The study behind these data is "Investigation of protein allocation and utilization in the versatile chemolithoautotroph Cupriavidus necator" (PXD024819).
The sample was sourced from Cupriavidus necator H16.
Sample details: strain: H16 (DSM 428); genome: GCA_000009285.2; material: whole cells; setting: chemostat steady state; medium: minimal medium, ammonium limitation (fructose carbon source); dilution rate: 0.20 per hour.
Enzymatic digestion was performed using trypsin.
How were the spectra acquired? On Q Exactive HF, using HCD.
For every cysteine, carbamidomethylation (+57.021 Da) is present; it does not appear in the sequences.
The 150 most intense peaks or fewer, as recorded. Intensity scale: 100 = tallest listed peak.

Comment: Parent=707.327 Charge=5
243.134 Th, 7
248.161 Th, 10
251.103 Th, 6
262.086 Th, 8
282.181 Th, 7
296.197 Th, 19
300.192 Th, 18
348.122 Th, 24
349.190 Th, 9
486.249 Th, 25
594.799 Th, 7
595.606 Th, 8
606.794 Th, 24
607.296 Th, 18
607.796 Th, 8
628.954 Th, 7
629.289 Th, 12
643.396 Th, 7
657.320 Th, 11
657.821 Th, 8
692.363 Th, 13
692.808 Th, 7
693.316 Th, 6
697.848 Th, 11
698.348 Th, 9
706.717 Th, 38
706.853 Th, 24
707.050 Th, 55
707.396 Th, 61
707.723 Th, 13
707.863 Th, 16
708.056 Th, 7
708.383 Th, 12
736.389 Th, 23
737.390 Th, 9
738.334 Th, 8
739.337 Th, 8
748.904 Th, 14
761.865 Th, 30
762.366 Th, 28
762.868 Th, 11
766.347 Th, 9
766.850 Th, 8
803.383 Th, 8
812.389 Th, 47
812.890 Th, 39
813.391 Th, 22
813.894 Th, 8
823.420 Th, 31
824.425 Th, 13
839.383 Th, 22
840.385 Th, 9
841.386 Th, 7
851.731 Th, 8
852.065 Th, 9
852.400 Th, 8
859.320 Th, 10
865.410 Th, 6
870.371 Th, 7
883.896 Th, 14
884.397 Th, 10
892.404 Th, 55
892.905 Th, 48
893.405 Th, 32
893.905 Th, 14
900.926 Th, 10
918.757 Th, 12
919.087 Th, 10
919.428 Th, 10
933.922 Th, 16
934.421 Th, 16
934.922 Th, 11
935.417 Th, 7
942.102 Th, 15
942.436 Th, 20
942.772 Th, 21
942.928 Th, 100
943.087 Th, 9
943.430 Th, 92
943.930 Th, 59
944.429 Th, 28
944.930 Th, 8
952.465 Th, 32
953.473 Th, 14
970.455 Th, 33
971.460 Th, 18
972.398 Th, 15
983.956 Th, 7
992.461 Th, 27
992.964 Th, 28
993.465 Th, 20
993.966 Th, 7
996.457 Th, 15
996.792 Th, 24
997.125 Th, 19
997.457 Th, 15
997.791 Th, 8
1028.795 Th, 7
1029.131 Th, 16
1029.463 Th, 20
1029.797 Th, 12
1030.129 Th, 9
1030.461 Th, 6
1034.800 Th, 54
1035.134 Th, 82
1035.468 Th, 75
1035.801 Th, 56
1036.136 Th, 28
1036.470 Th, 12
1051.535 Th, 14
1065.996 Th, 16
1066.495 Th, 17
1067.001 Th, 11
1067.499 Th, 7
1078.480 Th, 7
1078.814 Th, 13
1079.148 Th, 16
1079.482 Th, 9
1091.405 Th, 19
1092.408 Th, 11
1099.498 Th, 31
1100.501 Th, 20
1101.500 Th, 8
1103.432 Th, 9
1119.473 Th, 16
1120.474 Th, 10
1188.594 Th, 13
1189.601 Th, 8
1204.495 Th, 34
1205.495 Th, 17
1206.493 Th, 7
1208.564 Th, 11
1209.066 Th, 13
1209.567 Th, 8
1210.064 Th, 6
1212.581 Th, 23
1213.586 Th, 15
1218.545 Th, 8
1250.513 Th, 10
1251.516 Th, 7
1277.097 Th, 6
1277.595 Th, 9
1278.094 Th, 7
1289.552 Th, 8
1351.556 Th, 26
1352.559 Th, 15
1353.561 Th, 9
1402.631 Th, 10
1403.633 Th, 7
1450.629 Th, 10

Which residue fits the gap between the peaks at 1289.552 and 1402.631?
The spacing of 113.079 matches leucine or isoleucine (L/I), whose residue mass is 113.084.

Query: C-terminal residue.
K, that is, lysine.

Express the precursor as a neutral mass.
(m/z − 1.00728) × 5 = 3531.599 Da.

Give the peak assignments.
262.09 int. TC
282.18 b(3)-H2O
300.19 b(3)
348.12 int. TMD
349.19 y(3)
486.25 y(4)
594.80 y(10)++
628.95 y(16)+++
629.29 y(16)+++ isotope
692.81 b(13)-H2O++
693.32 b(13)-H2O++ isotope
738.33 y(6)
761.87 y(13)++
762.37 y(13)++ isotope
762.87 y(13)++ 2nd isotope
766.35 b(14)-H2O++
766.85 b(14)-H2O++ isotope
803.38 y(14)-H2O++
812.39 y(14)++
812.89 y(14)++ isotope
813.39 y(14)++ 2nd isotope
813.89 y(14)++ 3rd isotope
839.38 y(7)
840.39 y(7) isotope
841.39 y(7) 2nd isotope
851.73 y(22)+++
852.07 y(22)+++ isotope
852.40 y(22)+++ 2nd isotope
883.90 y(15)-NH3++
884.40 y(15)-NH3++ isotope
892.40 y(15)++
892.91 y(15)++ isotope
893.41 y(15)++ 2nd isotope
893.91 y(15)++ 3rd isotope
933.92 y(16)-H2O++
934.42 y(16)-H2O++ isotope
934.92 y(16)-H2O++ 2nd isotope
935.42 y(16)-H2O++ 3rd isotope
942.10 y(25)+++
942.44 y(25)+++ isotope
942.77 y(25)+++ 2nd isotope
942.93 y(16)++
943.43 y(16)++ isotope
943.93 y(16)++ 2nd isotope
944.43 y(16)++ 3rd isotope
952.47 y(8)
953.47 y(8) isotope
992.46 y(17)++
992.96 y(17)++ isotope
993.47 y(17)++ 2nd isotope
993.97 y(17)++ 3rd isotope
996.46 y(26)+++
996.79 y(26)+++ isotope
997.13 y(26)+++ 2nd isotope
997.46 y(26)+++ 3rd isotope
1034.80 y(27)+++
1035.13 y(27)+++ isotope
1035.47 y(27)+++ 2nd isotope
1035.80 y(27)+++ 3rd isotope
1051.54 y(9)
1066.00 y(18)++
1066.50 y(18)++ isotope
1067.00 y(18)++ 2nd isotope
1067.50 y(18)++ 3rd isotope
1078.48 y(28)+++
1078.81 y(28)+++ isotope
1079.15 y(28)+++ 2nd isotope
1079.48 y(28)+++ 3rd isotope
1099.50 b(10)-H2O
1100.50 b(10)-H2O isotope
1101.50 b(10)-H2O 2nd isotope
1188.59 y(10)
1189.60 y(10) isotope
1208.56 y(21)++
1209.07 y(21)++ isotope
1209.57 y(21)++ 2nd isotope
1210.06 y(21)++ 3rd isotope
1277.10 y(22)++
1277.60 y(22)++ isotope
1278.09 y(22)++ 2nd isotope
1289.55 b(12)
1402.63 b(13)
1403.63 b(13) isotope

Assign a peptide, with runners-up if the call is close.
{"VVTMDYAAEHGDIFVTCTGNYHVITHDHMAK": "99%"}

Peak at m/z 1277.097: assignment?
The ion y(22)++ gives the peak at m/z 1277.097; it corresponds to the last 22 residues (HGDIFVTCTGNYHVITHDHMAK), charge 2+.

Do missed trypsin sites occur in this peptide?
Count: 0.